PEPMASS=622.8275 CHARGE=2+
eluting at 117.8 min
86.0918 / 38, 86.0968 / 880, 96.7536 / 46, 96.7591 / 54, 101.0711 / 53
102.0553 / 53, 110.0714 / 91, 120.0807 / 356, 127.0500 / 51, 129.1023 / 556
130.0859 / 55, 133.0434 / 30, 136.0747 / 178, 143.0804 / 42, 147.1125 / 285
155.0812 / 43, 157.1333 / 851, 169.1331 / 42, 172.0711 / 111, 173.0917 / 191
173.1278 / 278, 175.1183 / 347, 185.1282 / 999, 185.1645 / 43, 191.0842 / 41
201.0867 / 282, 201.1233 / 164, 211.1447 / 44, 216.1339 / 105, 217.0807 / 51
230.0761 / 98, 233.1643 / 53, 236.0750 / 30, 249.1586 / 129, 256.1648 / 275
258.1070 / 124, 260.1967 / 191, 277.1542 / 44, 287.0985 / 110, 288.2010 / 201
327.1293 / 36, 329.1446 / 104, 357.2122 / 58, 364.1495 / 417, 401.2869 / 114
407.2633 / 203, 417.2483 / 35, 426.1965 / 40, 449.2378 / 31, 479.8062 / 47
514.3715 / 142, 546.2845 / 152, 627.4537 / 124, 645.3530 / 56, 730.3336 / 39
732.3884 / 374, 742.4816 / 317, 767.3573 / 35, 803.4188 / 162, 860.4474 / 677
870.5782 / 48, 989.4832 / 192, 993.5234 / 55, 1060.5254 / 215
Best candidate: ALAEGASVEEIR 99%
Modifications: none | Molecular formula: C52H89N15O20 | Calculated mass: 1243.6408 Da | Bond coverage: 10 of 11 | Neutral mass: 1243.640 Da | Order not fixed by the main ion series: A1-L2
Ions assigned: 86.0968 = Imm-L/I; 102.0553 = Imm-E; 157.1333 = a2; 173.0917 = internal AE-CO; 175.1183 = y1; 185.1282 = b2; 201.0867 = internal AE; 256.1648 = b3; 258.1070 = internal AEG; 288.2010 = y2; 329.1446 = internal AEGA; 417.2483 = y3; 546.2845 = y4; 645.3530 = y5; 732.3884 = y6; 803.4188 = y7; 860.4474 = y8; 989.4832 = y9; 1060.5254 = y10
Probable co-eluting peptide: GNDSKDIIILR (2+), giving 172.0711 = b2; 287.0985 = b3; 401.2869 = y3; 514.3715 = y4; 627.4537 = y5; 730.3336 = b7; 742.4816 = y6; 870.5782 = y7

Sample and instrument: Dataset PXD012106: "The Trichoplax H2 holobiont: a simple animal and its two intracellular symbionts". Sample from Trichoplax sp. H2. Sample conditions: material: whole animals. The proteins were cleaved with trypsin. Instrument: Q Exactive (fragmentation by HCD).